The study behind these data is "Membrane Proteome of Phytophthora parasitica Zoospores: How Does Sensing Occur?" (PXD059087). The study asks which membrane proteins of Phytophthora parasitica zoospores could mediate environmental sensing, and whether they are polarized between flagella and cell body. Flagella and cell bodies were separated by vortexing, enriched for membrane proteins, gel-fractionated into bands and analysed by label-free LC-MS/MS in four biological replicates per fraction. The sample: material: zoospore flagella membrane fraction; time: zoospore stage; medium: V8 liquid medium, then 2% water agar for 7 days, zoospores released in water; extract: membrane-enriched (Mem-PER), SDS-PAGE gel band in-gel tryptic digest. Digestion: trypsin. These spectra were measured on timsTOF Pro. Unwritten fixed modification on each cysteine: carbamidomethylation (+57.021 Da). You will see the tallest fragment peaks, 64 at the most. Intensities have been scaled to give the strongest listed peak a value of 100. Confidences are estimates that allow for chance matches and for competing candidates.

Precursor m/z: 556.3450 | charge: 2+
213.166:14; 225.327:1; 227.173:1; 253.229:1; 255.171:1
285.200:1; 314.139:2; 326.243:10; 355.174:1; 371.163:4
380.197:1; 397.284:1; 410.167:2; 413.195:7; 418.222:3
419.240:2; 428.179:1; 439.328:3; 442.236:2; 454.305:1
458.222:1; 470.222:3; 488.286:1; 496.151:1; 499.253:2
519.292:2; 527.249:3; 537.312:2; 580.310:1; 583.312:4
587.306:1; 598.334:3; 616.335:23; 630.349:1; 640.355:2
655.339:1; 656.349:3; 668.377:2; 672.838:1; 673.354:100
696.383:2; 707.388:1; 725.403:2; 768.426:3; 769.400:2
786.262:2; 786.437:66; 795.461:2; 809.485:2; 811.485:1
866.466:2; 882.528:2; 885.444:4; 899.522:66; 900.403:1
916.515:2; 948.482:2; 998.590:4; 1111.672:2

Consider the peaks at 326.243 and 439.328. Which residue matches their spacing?
The residue mass of leucine or isoleucine (L/I) is 113.084, which matches the gap of 113.085.

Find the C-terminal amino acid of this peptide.
K, that is, lysine.

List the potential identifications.
- LVIIGPTDVGK (0.99)

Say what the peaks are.
y_6 = 616.335, y_7 = 673.354, y_8 = 786.437, y_9 = 899.522, y_10 = 998.590, b_3 = 326.243, b_4 = 439.328, b_8 = 809.485, y_7-H2O = 655.339, y_8-H2O = 768.426, precursor = 1111.672, PTDVG internal = 470.222

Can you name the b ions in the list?
b3, b4 and b8.

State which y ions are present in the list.
y6, y7, y8, y9 and y10.

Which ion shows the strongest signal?
That's y_7 at m/z 673.354, in other words the last 7 residues (GPTDVGK), charge 1+.

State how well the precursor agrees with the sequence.
Theoretical m/z = 556.3397, thus error = +9.5 ppm.